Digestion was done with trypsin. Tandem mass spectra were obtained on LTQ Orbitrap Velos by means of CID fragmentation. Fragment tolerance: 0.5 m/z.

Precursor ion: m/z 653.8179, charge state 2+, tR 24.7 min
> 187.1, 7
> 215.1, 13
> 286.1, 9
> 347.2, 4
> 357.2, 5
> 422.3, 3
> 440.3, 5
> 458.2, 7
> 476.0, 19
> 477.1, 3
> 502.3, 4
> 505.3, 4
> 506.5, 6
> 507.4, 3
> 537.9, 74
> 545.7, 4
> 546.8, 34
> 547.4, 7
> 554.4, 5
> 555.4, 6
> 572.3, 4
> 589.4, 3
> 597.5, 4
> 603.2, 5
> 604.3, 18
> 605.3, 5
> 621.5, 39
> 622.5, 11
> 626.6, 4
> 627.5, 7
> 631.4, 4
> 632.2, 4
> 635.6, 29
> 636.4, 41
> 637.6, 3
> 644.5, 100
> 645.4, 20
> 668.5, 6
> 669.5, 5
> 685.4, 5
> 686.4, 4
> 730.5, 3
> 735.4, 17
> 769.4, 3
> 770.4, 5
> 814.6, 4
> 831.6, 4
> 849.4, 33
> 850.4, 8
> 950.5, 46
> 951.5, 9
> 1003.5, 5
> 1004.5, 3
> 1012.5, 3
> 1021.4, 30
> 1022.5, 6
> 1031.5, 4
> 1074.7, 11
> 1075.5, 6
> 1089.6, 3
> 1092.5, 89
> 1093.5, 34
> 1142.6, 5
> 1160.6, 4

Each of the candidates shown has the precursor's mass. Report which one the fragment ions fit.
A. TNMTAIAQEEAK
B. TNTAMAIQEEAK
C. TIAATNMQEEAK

Best fit: C

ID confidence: very strong
Fragment annotation:
ion	m/z
a2	187.1
b2	215.1
b3	286.1
y3	347.2
b4	357.2
b5-H2O	440.3
y8++ or y4	476.0
y10-H2O++	537.9
y10++	546.8
b6-H2O	554.4
b6	572.3
y5	604.3
y5 isotope	605.3
p-H2O++	644.5
b7-H2O	685.4
y6	735.4
y7	849.4
y7 isotope	850.4
y8	950.5
y8 isotope	951.5
y9-H2O	1003.5
y9	1021.4
y9 isotope	1022.5
y10	1092.5
y10 isotope	1093.5
b11-H2O	1142.6
b11	1160.6